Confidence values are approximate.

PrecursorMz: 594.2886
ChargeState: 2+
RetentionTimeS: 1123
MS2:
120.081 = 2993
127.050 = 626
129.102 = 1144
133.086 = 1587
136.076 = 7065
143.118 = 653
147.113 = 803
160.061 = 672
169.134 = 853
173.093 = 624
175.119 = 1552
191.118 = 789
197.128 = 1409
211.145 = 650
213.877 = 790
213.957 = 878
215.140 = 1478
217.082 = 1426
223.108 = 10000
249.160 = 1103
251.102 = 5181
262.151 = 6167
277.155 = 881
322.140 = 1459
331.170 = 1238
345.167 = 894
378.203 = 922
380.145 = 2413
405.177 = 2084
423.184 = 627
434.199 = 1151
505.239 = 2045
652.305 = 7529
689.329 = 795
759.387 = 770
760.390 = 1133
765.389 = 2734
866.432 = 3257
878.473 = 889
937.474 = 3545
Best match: SYATIFAGDSR (prob. 0.99)
Formula: C52H78N14O18
Monoisotopic mass: 1186.5619 Da
Error: +0.7 ppm
Intensity explained: 74%
Bonds covered: 8 of 10
Order taken from the database: S1-Y2, G8-D9
Peak labels: 223.11 a2+ | 652.31 y6+ | 136.08 immonium Y | 262.15 y2+ | 251.10 b2+ | 937.47 y9+ | 866.43 y8+ | 120.08 immonium F | 765.39 y7+ | 405.18 b4-H2O+ | 505.24 y5+ | 175.12 y1+ | 215.14 internal-TI | 322.14 b3+ | 197.13 internal-TI-H2O | 434.20 y4+ | 423.18 b4+ | 173.09 internal-AT

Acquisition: Digestion was done with trypsin. Spectra were recorded on Q Exactive HF using HCD fragmentation.